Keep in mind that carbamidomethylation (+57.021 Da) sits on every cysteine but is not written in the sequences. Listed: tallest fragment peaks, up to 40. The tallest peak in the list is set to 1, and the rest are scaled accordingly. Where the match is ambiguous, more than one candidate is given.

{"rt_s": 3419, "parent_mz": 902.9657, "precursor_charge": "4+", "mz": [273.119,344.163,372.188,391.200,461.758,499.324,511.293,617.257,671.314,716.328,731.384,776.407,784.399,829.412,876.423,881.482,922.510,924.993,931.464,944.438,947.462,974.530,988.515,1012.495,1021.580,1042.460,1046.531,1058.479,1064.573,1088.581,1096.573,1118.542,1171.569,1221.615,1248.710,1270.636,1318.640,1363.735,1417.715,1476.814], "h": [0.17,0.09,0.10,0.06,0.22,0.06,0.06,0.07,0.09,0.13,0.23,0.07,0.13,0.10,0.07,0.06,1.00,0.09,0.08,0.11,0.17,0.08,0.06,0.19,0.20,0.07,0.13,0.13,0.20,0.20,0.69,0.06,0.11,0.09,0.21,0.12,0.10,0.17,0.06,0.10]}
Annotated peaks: 922.510: y_8, 461.758: y_8^2, 1021.580: y_9 +V, 511.293: y_9^2, 1248.710: y_12 +GGI, 1363.735: y_13 +D, 1476.814: y_14 +I, 881.482: y_17^2 +GEV, 924.993: y_18^2 +S, 974.530: y_19^2 +V, 1096.573: y_21^2 +PM(+15.99), 731.384: y_21^3, 671.314: b_7, 784.399: b_8 +L, 947.462: b_9 +Y, 1046.531: b_10 +V, 1318.640: b_13 +SGQ, 1417.715: b_14 +V, 1064.573: y_21-64^2, 273.119: SGQ internal, 344.163: VPM(+15.99) internal, 372.188: VSGQ internal, 617.257: PM(+15.99)VSGE internal
Possible sequences:
#1 AVAADGWLYVSGQVPM(+15.99)VSGEVIDGGIVPQTHQAIK: good, 90%
Mods: oxidation on M16; Calculated mass: 3607.8345 Da; Backbone bonds with an ion: 14 of 34; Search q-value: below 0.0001; Protein: Endoribonuclease (H16_B1208, Q0K1X6); Residues: 24-58; Neutral mass: 3607.834 Da; Residues the ladder does not order: A1-W7, S11-Q13, P15-M16, G19-V21, G24-I26, P28-K35

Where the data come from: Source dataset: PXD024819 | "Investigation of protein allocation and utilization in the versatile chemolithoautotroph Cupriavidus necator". The specimen is from Cupriavidus necator H16. The sample: strain: H16 (DSM 428); genome: GCA_000009285.2; material: whole cells; setting: chemostat steady state; medium: minimal medium, ammonium limitation (fructose carbon source); dilution rate: 0.20 per hour. The protease here was trypsin. The instrument in this experiment was Q Exactive HF; ions were fragmented by HCD.